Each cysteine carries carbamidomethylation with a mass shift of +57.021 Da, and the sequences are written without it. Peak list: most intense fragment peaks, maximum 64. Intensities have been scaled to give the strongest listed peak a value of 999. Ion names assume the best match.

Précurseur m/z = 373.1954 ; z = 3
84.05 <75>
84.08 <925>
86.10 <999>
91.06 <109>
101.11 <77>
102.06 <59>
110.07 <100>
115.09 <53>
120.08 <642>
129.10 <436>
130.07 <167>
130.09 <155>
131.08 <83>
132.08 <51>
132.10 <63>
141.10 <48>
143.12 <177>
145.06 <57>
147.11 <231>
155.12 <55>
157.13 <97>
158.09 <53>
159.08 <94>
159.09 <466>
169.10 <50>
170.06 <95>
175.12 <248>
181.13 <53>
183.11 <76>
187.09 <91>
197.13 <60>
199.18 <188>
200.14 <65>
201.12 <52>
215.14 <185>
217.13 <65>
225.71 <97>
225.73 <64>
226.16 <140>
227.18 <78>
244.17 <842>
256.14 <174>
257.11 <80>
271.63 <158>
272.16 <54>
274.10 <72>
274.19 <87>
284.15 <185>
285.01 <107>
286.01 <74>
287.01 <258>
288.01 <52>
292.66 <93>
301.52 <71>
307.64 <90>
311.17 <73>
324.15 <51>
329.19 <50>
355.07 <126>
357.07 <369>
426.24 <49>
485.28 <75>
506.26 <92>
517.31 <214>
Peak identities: [(147.11, "y1"), (244.17, "y2"), (506.26, "y4"), (200.14, "b2"), (329.19, "b3"), (426.24, "b4"), (129.10, "y1-H2O"), (130.09, "y1-NH3"), (226.16, "y2-H2O"), (183.11, "b2-NH3"), (311.17, "b3-H2O"), (101.11, "a1"), (84.05, "immonium E-H2O"), (84.08, "immonium K-NH3"), (102.06, "immonium E"), (120.08, "immonium F"), (159.09, "immonium W")]
Likeliest peptide: KAEPWFDPK, probability 99%
Calculated monoisotopic mass: 1116.5604 Da | Precursor error: +3.6 ppm | Explained intensity: 43% | Cleavages seen: 6 of 8 | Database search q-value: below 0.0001 | Species: Streptomyces peucetius | Neutral mass: 1116.564 Da | Residues whose order the peaks leave open: K1-A2, F6-D7

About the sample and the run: Biological source: Streptomyces peucetius subsp. caesius. The protein sample was treated with trypsin for digestion. Instrument = Q Exactive HF; fragmentation = HCD.